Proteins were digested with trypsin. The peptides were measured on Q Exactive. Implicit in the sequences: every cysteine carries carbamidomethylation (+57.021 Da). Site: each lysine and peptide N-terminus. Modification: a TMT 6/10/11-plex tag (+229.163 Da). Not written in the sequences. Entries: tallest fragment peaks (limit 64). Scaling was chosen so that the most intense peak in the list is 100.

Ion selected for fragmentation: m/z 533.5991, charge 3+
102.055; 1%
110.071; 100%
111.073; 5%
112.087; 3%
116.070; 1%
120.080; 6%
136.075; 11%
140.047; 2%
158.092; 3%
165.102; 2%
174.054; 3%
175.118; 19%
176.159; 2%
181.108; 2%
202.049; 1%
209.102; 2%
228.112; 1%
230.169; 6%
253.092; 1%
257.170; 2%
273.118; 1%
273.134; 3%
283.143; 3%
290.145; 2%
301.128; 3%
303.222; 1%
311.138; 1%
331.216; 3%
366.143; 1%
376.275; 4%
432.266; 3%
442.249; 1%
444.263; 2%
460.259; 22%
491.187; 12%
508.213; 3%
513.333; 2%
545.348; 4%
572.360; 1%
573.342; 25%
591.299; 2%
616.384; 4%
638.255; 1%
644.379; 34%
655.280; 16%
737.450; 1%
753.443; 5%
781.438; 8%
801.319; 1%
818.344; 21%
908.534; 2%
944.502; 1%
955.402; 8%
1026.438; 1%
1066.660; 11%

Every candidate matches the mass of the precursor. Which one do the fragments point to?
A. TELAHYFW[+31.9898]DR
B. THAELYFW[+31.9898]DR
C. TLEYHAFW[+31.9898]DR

The answer is A, TELAHYFW[+31.9898]DR. In terms of matched b and y ions, the counts are 13 for A, 8 for B and 8 for C.

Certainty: 0.90
Annotated peaks:
110.071 → imm(H)
644.379 → b(4)
573.342 → b(3)
460.259 → b(2)
818.344 → y(5)
175.118 → y(1)
655.280 → y(4)
491.187 → y(3)-NH3
136.075 → imm(Y)
955.402 → y(6)
781.438 → b(5)
230.169 → cleaved tag
120.080 → imm(F)
753.443 → a(5)
111.073 → imm(H) iso1
545.348 → a(3)
616.384 → a(4)
273.134 → int(HY-CO)
283.143 → int(YF-CO)
331.216 → b(1)
112.087 → imm(R-NH3)
508.213 → y(3)
432.266 → a(2)
158.092 → y(1)-NH3
301.128 → int(HY)
209.102 → int(AH)
290.145 → y(2)
181.108 → int(AH-CO)
311.138 → int(YF)
366.143 → int(FW[+31.9898])
944.502 → b(6)
442.249 → b(2)-H2O
303.222 → a(1)
801.319 → y(5)-NH3
638.255 → y(4)-NH3
1026.438 → y(7)
102.055 → imm(E)
273.118 → y(2)-NH3